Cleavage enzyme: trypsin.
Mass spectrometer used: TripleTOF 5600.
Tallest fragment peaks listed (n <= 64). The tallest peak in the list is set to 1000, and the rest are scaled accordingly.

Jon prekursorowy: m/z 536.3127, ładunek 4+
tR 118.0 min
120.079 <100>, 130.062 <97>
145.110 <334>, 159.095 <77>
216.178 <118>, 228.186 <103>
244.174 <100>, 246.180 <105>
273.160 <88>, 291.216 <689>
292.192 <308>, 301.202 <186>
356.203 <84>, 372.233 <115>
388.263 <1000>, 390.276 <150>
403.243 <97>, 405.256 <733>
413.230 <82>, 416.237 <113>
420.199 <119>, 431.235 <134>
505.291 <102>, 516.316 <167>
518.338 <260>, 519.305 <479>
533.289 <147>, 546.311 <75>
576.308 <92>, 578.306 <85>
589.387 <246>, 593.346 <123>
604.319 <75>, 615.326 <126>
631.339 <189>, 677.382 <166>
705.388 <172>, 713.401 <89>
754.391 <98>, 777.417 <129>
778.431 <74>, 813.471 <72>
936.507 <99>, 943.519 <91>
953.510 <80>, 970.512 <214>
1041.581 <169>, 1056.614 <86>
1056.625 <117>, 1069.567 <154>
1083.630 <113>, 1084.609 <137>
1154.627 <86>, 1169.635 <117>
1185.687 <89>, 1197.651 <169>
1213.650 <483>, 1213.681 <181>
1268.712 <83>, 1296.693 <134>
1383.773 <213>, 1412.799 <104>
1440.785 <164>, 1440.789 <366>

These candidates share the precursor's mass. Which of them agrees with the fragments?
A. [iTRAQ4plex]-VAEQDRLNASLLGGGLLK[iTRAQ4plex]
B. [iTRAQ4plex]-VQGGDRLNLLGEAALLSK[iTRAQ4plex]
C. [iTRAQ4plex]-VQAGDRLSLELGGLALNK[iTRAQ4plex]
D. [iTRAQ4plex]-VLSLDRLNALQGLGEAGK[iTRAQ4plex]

Choice C, [iTRAQ4plex]-VQAGDRLSLELGGLALNK[iTRAQ4plex].

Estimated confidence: 0.99
Peak labels:
mz,ion
405.256,y2
291.216,y1
1440.789,b13
145.110,whole tag
518.338,y3
589.387,y4
1383.773,b12
1213.681,b10
1084.609,b9
615.326,b5
1056.625,a9
372.233,b2
1412.799,a13
244.174,b1
754.391,b6-NH3
953.510,b8-H2O
813.471,y14-NH3²⁺